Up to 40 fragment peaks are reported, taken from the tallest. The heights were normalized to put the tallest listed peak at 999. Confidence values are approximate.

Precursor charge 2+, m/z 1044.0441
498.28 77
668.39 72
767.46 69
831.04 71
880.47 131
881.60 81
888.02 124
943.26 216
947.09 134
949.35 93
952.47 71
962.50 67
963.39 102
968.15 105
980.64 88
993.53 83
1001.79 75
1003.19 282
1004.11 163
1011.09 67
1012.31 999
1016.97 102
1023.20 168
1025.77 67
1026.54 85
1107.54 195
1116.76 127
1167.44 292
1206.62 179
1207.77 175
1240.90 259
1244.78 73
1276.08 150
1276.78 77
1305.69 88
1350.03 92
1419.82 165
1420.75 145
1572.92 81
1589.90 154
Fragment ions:
y(17)-H2O++ 943.26
y(9) 1107.54
y(10) 1206.62
b(12) 1207.77
y(12) 1419.82
y(14) 1589.90
y(12) M+1 1420.75
y(7) 880.47
y(16)++ 888.02
y(11) 1305.69
b(10) 980.64
y(8) 993.53
y(14)-NH3 1572.92
b(5) 498.28
b(7) 668.39
y(15)++ 831.04
y(6) 767.46
Putative peptide: AIQNAGINVVNLLM[Oxidation]DDDKK
P(correct): 99%
Modifications: oxidation on M14; Molecular formula: C88H151N25O31S; Theoretical neutral mass: 2086.0729 Da; Matched intensity: 36%; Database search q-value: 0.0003; From protein: DNA-directed RNA polymerase subunit beta (rpoB, Q18CF1); Protein positions: 316-334; Neutral mass: 2086.074 Da; Residues whose order the peaks leave open: A1-Q3, G6-I7, M14-K19

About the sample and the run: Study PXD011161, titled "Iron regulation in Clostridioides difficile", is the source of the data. The sample was obtained from Clostridioides difficile 050-P50-2011. Experimental condition: material: cells (cytoplasmic proteome); genotype: wild type; treatment: high iron; dose: 15 µM iron; time: exponential growth phase; medium: Clostridium difficile minimal medium (CDMM). Enzyme: trypsin. Setup: LTQ Orbitrap Elite, CID. The fragment scans are low resolution (about ±0.5 m/z).